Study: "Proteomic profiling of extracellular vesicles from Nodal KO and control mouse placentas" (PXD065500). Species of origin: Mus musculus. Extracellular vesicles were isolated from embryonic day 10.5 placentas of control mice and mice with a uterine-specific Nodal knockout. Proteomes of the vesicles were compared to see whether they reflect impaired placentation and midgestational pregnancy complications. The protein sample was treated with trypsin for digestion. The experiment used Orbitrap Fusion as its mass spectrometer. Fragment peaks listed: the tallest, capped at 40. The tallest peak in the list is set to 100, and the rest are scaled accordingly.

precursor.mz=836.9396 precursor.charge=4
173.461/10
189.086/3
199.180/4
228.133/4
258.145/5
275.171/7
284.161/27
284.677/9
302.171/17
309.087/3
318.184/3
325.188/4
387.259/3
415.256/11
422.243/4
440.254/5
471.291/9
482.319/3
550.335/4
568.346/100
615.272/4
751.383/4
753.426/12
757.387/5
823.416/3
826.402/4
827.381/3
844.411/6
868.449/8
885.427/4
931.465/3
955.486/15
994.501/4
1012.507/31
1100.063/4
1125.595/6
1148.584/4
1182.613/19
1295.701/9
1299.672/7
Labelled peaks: y2 +QK = 275.171, y4 +PV = 471.291, y5 +P = 568.346, y5^2+ = 284.677, y7 +GQ = 753.426, y8 +D = 868.449, y9 +S = 955.486, y10 +G = 1012.507, y11 +L = 1125.595, y12 +G = 1182.613, y13 +L = 1295.701, b2 +ST = 189.086, b3 +L = 302.171, b4 +I = 415.256, b13 = 1299.672, y2-NH3 = 258.145, y10-H2O = 994.501, b3-H2O = 284.161, b8-H2O = 757.387, b9-H2O = 844.411, a4 = 387.259, internal-IN = 228.133, internal-FGL = 318.184, internal-PIN = 325.188, internal-QPPV = 422.243
Putative peptide: STLITDGSSPINLFNTAFGLLGLGSDGQPPVQK 90%
PTMs: none
Chemical formula: C149H238N38O49
Monoisotopic mass: 3343.7300 Da
Mass error: -0.2 ppm
Share of listed intensity explained: 84%
From protein: Major vault protein (Mvp, Q9EQK5)
Position in protein: 829-861
Species: Mus musculus
Observed mass: 3343.729 Da
Order taken from the database: S1-T2, T5-L13, F14-L20, G27-Q28, P30-V31, Q32-K33